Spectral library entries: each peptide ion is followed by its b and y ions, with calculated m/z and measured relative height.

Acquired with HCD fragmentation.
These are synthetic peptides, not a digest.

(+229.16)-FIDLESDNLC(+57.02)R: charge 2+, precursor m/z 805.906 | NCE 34
175.119 29 y1
335.150 8 y2
377.239 62 b1
448.234 6 y3
490.323 25 b2
562.277 100 y4
605.350 98 b3
677.304 4 y5
718.434 21 b4
764.336 31 y6
847.476 33 b5
893.378 11 y7
934.508 8 b6
1006.462 74 y8
1049.535 54 b7
1121.489 25 y9
1163.578 22 b8
1234.573 30 y10
1276.662 10 b9
1436.693 9 b10

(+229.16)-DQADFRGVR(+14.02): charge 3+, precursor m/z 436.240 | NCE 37
189.135 15 y1
251.166 2 y4(2+)
288.203 2 y2
324.701 100 y5(2+)
345.197 6 b1
345.224 15 y3
473.256 14 b2
481.762 6 y8(2+)
544.293 7 b3
659.320 29 b4

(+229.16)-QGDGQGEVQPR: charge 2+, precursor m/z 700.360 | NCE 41
175.119 18 y1
272.172 32 y2
358.229 24 b1
400.230 11 y3
499.299 32 y4
530.277 55 b3
685.363 10 y6
715.357 21 b5
772.379 23 b6
870.443 100 y8
901.421 54 b7
1000.490 15 b8
1042.491 21 y10
1128.548 10 b9

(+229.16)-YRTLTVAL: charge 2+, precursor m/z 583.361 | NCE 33
132.102 16 y1
203.139 32 y2
302.207 2 y3
382.237 5 b4(2+)
393.234 2 b1
432.761 28 b5(2+)
482.295 55 b6(2+)
517.813 100 b7(2+)
549.335 2 b2
763.466 2 b4
773.488 1 y7
864.514 7 b5
963.582 10 b6
1034.620 5 b7

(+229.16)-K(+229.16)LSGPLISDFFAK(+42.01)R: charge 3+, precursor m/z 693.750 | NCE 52
175.119 99 y1
294.218 44 b1(2+)
345.224 15 y2
350.760 29 b2(2+)
394.276 78 b3(2+)
416.262 16 y3
422.786 100 b4(2+)
471.313 36 b5(2+)
527.855 42 b6(2+)
563.330 15 y4
584.397 11 b7(2+)
587.428 35 b1
627.913 3 b8(2+)
685.426 14 b9(2+)
700.512 7 b2
710.398 48 y5
787.544 12 b3
825.425 4 y6
844.566 17 b4
912.457 10 y7
1025.542 4 y8
1054.703 4 b6

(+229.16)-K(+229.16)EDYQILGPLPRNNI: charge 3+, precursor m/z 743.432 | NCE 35
294.218 1 b1(2+)
358.739 3 b2(2+)
412.243 2 y7(2+)
416.252 61 b3(2+)
440.754 1 y8(2+)
497.296 2 y9(2+)
497.784 12 b4(2+)
561.813 100 b5(2+)
613.342 14 y5
617.867 6 y11(2+)
618.355 55 b6(2+)
674.897 25 b7(2+)
703.408 21 b8(2+)
726.426 2 y6
751.935 2 b9(2+)
808.477 5 b10(2+)
823.478 15 y7
831.498 3 b3
880.500 38 y8
993.584 22 y9
994.561 11 b4
1106.668 6 y10
1122.620 5 b5
1234.727 2 y11
1235.704 3 b6
1397.790 4 y12

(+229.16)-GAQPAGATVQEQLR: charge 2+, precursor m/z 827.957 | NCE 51
175.119 54 y1
287.192 100 b1
288.203 13 y2
358.229 78 b2
416.262 12 y3
486.287 84 b3
545.304 3 y4
583.340 4 b4
654.377 9 b5
673.363 2 y5
711.399 15 b6
772.431 2 y6
782.436 8 b7
883.484 4 b8
1169.627 2 y11

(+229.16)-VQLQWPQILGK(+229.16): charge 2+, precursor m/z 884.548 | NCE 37
329.239 38 b1
376.276 17 y1
433.297 45 y2
442.792 2 y6(2+)
457.297 56 b2
535.832 1 y7(2+)
546.381 34 y3
570.381 37 b3
659.465 18 y4
698.440 100 b4
787.524 7 y5
981.572 2 b6
1070.656 29 y7
1109.630 11 b7
1198.715 8 y8
1222.715 8 b8
1311.799 7 y9
1335.799 5 b9
1392.820 1 b10
1439.857 6 y10

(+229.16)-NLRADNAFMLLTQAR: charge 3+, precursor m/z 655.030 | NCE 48
175.119 100 y1
246.156 16 y2
307.203 28 b3(2+)
342.721 4 b4(2+)
344.213 50 b1
374.215 11 y3
400.235 90 b5(2+)
457.256 28 b6(2+)
457.297 21 b2
475.262 25 y4
492.775 36 b7(2+)
566.309 71 b8(2+)
588.346 25 y5
613.398 3 b3
631.829 27 b9(2+)
688.371 6 b10(2+)
701.430 21 y6
799.462 12 b5
832.471 15 y7
913.505 7 b6
979.539 9 y8
984.542 6 b7
1050.576 3 y9
1131.611 7 b8
1164.619 5 y10
1262.651 4 b9

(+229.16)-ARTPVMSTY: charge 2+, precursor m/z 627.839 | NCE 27
182.081 20 y1
283.129 33 y2
301.207 2 b1
370.161 6 y3
377.742 11 b5(2+)
443.263 28 b6(2+)
457.308 5 b2
486.779 40 b7(2+)
501.201 5 y4
537.302 100 b8(2+)
558.356 5 b3
697.323 9 y6
754.477 16 b5
798.370 2 y7
885.518 29 b6
972.550 22 b7
1073.598 7 b8

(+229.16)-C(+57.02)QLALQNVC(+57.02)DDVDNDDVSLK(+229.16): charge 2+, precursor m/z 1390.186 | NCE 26
376.276 100 y1
489.360 26 y2
518.259 21 b2
576.392 63 y3
631.344 57 b3
675.460 90 y4
702.381 91 b4
790.487 67 y5
815.465 64 b5
943.523 58 b6
1019.557 76 y7
1057.566 20 b7
1134.584 25 y8
1156.635 61 b8
1233.652 23 y9
1348.679 37 y10
1431.692 33 b10
1546.719 20 b11

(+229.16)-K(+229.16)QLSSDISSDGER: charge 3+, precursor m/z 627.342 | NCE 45
175.119 73 y1
294.218 17 b1(2+)
304.162 4 y2
358.247 23 b2(2+)
361.183 100 y3
414.789 9 b3(2+)
458.305 9 b4(2+)
476.210 2 y4
501.821 6 b5(2+)
559.335 77 b6(2+)
563.242 5 y5
587.428 6 b1
615.877 4 b7(2+)
650.274 10 y6
659.393 4 b8(2+)
715.487 5 b2
763.358 28 y7
878.385 3 y8
915.603 1 b4
965.417 5 y9
1052.449 8 y10
1117.662 5 b6
1165.533 3 y11
1293.592 2 y12